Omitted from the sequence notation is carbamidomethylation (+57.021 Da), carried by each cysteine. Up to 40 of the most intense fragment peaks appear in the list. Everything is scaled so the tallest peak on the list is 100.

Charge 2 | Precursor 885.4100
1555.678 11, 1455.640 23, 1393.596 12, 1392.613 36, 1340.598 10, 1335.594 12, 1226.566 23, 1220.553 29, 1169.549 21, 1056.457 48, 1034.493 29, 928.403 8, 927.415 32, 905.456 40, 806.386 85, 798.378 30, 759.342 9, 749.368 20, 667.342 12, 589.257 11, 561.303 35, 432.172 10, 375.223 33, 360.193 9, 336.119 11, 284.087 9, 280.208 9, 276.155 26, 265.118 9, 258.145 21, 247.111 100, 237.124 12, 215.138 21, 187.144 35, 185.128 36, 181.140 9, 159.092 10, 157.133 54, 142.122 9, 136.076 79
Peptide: LTYGDGEEVGGMWVEK (secure, 99%)
Calculated mass: 1768.7978 Da
Precursor error: +4.3 ppm
Explained intensity: 56%
Bonds covered: 11 of 15
Protein's organism: Homo sapiens
Order not fixed by the main ion series: L1-T2, G6-E7, G11-M12, E15-K16
Peaks accounted for:
m/z 136.076: immonium Y
m/z 159.092: immonium W
m/z 187.144: a2
m/z 215.138: b2
m/z 237.124: internal-TY-CO
m/z 258.145: y2-H2O
m/z 265.118: internal-TY
m/z 276.155: y2
m/z 336.119: internal-YGD
m/z 360.193: b3-H2O
m/z 375.223: y3
m/z 432.172: internal-GGMW
m/z 561.303: y4
m/z 589.257: b6-H2O
m/z 749.368: y6
m/z 806.386: y7
m/z 905.456: y8
m/z 1034.493: y9
m/z 1220.553: y11
m/z 1335.594: y12
m/z 1392.613: y13
m/z 1555.678: y14

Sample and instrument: The specimen is from Homo sapiens. Experimental condition: material: cultured cells; fraction: HILIC fraction 9. The method of fragmentation was HCD.